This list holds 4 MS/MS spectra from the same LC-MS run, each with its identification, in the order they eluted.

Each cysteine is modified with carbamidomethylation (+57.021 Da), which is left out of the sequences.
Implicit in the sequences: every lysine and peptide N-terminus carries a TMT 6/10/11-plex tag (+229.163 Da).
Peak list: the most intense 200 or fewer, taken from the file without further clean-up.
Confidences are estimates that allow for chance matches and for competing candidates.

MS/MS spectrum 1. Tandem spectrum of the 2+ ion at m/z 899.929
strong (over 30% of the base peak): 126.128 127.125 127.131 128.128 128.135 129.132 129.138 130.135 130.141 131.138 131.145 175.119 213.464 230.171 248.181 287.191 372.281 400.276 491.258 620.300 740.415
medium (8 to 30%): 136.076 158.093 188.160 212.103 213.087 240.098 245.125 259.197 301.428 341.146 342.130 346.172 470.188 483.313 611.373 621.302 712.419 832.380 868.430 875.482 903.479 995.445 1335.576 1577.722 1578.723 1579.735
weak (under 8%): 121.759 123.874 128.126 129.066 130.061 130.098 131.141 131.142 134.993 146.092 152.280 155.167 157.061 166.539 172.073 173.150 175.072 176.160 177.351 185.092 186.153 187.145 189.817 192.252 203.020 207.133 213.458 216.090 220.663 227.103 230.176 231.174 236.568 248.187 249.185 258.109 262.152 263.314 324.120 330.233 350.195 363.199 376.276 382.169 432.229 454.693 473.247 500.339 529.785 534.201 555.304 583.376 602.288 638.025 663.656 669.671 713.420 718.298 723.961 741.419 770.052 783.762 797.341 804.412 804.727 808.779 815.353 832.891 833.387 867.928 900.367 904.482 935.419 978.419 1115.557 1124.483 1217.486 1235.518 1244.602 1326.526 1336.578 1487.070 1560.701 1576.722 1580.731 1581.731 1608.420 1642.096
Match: GLM[Oxidation]QEYPDEQTSR 0.99
Order not fixed by the main ion series: M3-Q4, P7-D8
Assignments: 128.13 reporter ion | 130.14 reporter ion | 230.17 intact tag | 620.30 y5 | 128.14 reporter ion | 129.13 reporter ion | 127.13 reporter ion | 127.13 reporter ion | 129.14 reporter ion | 131.14 reporter ion | 131.15 reporter ion | 130.14 reporter ion | 287.19 b1 | 126.13 reporter ion | 740.42 b5-CH4SO | 400.28 b2 | 372.28 a2 | 491.26 y4 | 175.12 y1 | 832.38 y7 | 611.37 b4-CH4SO | 995.45 y8 | 903.48 b6-CH4SO | 158.09 y1-NH3 | 483.31 b3-CH4SO | 136.08 Y immonium | 346.17 y3-NH3 | 342.13 int PDE | 621.30 y5 isotope | 259.20 a1 | 470.19 int PDEQ | 1335.58 y11-CH4SO | 245.13 y2-NH3 | 262.15 y2 | 804.41 b5 | 741.42 b5-CH4SO isotope | 867.93 p-CH4SO++ | 904.48 b6-CH4SO isotope | 1115.56 b8-CH4SO | 815.35 y7-NH3 | 128.13 reporter ion | 602.29 y5-H2O | 363.20 y3 | 718.30 y6-NH3 | 131.14 reporter ion | 324.12 int PDE-H2O | 1124.48 y9 | 1235.52 y10-NH3 | 1244.60 b9-CH4SO | 1336.58 y11-CH4SO isotope | 833.39 y7 isotope | 231.17 intact tag isotope | 978.42 y8-NH3 | 473.25 y4-H2O | 131.14 reporter ion

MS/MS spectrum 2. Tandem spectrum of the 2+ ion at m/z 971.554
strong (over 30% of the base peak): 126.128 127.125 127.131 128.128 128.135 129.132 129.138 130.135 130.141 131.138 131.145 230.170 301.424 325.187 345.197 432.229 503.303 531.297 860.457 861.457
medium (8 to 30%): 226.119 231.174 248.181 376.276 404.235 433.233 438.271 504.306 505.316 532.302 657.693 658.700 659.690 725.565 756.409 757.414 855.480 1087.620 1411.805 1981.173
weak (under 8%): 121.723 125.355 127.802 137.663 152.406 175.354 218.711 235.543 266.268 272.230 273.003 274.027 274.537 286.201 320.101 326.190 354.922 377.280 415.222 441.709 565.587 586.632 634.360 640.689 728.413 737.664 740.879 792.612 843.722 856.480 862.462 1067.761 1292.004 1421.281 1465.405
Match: DSVPQVLLPEEEK via the M+1 peak 0.99
Order not fixed by the main ion series: P4-Q5, P9-E10
Assignments: 128.14 reporter ion | 432.23 b2 | 131.15 reporter ion | 230.17 intact tag | 129.14 reporter ion | 860.46 y5 | 130.14 reporter ion | 531.30 b3 | 127.13 reporter ion | 129.13 reporter ion | 128.13 reporter ion | 126.13 reporter ion | 131.14 reporter ion | 503.30 a3 | 130.14 reporter ion | 861.46 y5 isotope | 127.13 reporter ion | 325.19 int VPQ | 345.20 b1 | 226.12 int PQ | 404.24 a2 | 504.31 a3 isotope | 433.23 b2 isotope | 757.41 b5 isotope | 376.28 y1 | 855.48 b6 | 438.27 int PQVL | 532.30 b3 isotope | 505.32 y2 | 231.17 intact tag isotope | 756.41 b5 | 634.36 y3 | 856.48 b6 isotope | 728.41 a5 | 862.46 y5 2nd isotope | 377.28 y1 isotope | 326.19 int VPQ isotope

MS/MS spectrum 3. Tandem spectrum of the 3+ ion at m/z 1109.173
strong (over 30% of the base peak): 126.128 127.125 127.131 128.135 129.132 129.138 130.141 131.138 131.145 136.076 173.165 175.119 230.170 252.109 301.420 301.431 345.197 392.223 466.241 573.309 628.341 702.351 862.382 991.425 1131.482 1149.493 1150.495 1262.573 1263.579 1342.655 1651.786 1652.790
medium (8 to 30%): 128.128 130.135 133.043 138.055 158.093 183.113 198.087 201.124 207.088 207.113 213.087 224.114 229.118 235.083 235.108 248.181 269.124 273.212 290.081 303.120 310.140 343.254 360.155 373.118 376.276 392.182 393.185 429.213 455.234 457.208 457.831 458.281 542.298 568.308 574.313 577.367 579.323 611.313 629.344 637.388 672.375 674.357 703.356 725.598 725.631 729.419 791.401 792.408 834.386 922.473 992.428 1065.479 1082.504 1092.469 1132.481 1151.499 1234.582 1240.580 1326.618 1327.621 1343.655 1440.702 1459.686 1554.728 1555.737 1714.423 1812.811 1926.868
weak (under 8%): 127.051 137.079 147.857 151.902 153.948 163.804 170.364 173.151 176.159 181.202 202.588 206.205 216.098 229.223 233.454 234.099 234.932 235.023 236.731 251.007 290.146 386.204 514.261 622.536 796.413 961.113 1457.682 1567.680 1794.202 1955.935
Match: DIDECETGIHNCPPDFICQNTLGSFR via the M+1 peak 0.90 or DIDECETGIHN[Deamidated]CPPDFICQNTLGSFR 0.10
Order not fixed by the main ion series: H10-C12, F16-I17, Q19-T21, G23-F25
Assignments, taking the likeliest candidate: 1149.49 b8 | 129.14 reporter ion | 573.31 b3 | 175.12 y1 | 230.17 intact tag | 1150.50 b8 isotope | 126.13 reporter ion | 345.20 b1 | 127.13 reporter ion | 702.35 b4 | 127.13 reporter ion | 129.13 reporter ion | 128.14 reporter ion | 862.38 b5 | 1342.66 y11 | 130.14 reporter ion | 131.14 reporter ion | 1652.79 y14 isotope | 131.15 reporter ion | 991.43 b6 | 1262.57 b9 | 1263.58 b9 isotope | 1131.48 b8-H2O | 466.24 y4 | 1651.79 y14 | 1234.58 a9 | 130.14 reporter ion | 1343.66 y11 isotope | 133.04 C(cam) immonium | 992.43 b6 isotope | 1555.74 y13 isotope | 579.32 y5 | 1092.47 b7 | 1151.50 b8 2nd isotope | 1554.73 y13 | 128.13 reporter ion | 158.09 y1-NH3 | 310.14 int PPD | 457.21 int PPDF | 574.31 b3 isotope | 1132.48 b8-H2O isotope | 922.47 y8 | 674.36 a4 | 1082.50 y9 | 834.39 a5 | 703.36 b4 isotope | 360.16 int PDF | 458.28 b2 | 1457.68 y12 | 386.20 int NTLG

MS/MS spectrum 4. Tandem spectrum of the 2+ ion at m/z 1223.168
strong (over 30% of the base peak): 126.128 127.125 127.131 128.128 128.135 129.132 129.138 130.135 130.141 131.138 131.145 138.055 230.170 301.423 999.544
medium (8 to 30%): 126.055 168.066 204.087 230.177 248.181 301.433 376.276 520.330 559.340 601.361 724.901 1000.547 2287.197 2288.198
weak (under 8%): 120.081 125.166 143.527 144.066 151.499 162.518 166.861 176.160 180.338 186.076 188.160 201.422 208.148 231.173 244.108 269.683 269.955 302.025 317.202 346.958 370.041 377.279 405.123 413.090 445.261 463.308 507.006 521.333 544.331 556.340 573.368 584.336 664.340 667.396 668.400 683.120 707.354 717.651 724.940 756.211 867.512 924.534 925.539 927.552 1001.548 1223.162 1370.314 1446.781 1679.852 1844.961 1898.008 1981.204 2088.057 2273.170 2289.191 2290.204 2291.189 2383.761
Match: SQRPVSN[Deamidated]SSSFLGSLFGSK via the M+1 peak 0.90
Order not fixed by the main ion series: P4-N7, S8-L12, S14-L15
Assignments: 230.17 intact tag | 130.14 reporter ion | 131.15 reporter ion | 131.14 reporter ion | 130.14 reporter ion | 127.13 reporter ion | 127.13 reporter ion | 129.13 reporter ion | 128.14 reporter ion | 128.13 reporter ion | 129.14 reporter ion | 126.13 reporter ion | 999.54 b7 | 376.28 y1 | 1000.55 b7 isotope | 520.33 y3 | 601.36 b3 | 668.40 y4 isotope | 584.34 b3-NH3 | 924.53 y7 | 463.31 y2 | 667.40 y4 | 317.20 b1 | 867.51 y6 | 521.33 y3 isotope | 231.17 intact tag isotope | 120.08 F immonium | 925.54 y7 isotope | 445.26 b2 | 1001.55 b7 2nd isotope | 377.28 y1 isotope | 573.37 a3

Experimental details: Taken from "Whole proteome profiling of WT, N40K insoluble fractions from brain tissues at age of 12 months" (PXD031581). Sample species: Mus musculus. Conditions of this sample: run type: fraction series; material: hippocampus; time: 12 months of age; extract: RIPA-insoluble fraction (8 M urea, 2% SDS); tmt mix: wild type and N40K transgenic; fraction: 32. Protein cleavage by trypsin. Data were collected with HCD fragmentation on Q Exactive HF.